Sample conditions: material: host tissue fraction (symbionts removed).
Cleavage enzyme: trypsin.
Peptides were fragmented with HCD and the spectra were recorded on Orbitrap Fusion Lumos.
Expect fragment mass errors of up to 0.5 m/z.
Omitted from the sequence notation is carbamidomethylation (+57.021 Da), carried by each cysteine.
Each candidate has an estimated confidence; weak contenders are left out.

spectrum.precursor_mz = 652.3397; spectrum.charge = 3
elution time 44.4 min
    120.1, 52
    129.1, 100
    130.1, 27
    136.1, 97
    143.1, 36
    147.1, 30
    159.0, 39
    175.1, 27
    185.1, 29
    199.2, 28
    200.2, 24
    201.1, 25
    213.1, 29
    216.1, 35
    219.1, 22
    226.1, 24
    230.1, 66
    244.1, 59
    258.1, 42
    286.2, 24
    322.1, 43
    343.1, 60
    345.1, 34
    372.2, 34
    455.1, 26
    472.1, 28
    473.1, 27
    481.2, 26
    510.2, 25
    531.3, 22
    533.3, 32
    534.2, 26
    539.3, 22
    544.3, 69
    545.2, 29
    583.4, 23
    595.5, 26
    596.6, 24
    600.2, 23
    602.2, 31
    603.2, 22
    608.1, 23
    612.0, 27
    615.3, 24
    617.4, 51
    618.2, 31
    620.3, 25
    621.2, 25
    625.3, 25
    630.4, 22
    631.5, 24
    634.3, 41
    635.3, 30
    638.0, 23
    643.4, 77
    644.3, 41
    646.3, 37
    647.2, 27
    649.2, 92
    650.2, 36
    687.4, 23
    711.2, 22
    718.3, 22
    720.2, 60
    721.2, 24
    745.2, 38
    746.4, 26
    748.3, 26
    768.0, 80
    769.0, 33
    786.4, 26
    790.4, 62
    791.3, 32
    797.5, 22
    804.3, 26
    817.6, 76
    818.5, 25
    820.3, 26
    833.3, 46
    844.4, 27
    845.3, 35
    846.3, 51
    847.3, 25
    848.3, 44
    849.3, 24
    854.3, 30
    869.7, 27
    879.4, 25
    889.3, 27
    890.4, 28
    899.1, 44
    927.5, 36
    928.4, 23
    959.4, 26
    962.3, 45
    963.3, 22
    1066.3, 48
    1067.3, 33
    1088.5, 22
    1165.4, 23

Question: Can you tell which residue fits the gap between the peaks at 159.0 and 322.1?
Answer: Observed difference: 163.1. Matching residue: tyrosine (Y). Residue mass: 163.1.

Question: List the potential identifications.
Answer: TGYVYRNPDVFVGDKPK (99%)

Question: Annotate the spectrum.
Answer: 120.1 [imm. F] | 136.1 [imm. Y] | 147.1 [y1] | 159.0 [b2] | 226.1 [y2-H2O] | 244.1 [y2] | 322.1 [b3] | 372.2 [y3] | 544.3 [y5] | 545.2 [y5 iso1] | 583.4 [b10^2+] | 625.3 [y6-H2O] | 643.4 [y6] | 644.3 [y6 iso1] | 646.3 [parent-H2O^3+] | 768.0 [y13^2+] | 790.4 [y7] | 791.3 [y7 iso1] | 817.6 [y14^2+] | 854.3 [b7] | 899.1 [y15^2+] | 927.5 [y16^2+] | 1165.4 [b10]

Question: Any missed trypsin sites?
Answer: 1 missed, following R6.

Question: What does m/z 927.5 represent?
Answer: The ion observed at m/z 927.5 is y16^2+. It represents the last 16 residues (GYVYRNPDVFVGDKPK), charge 2+.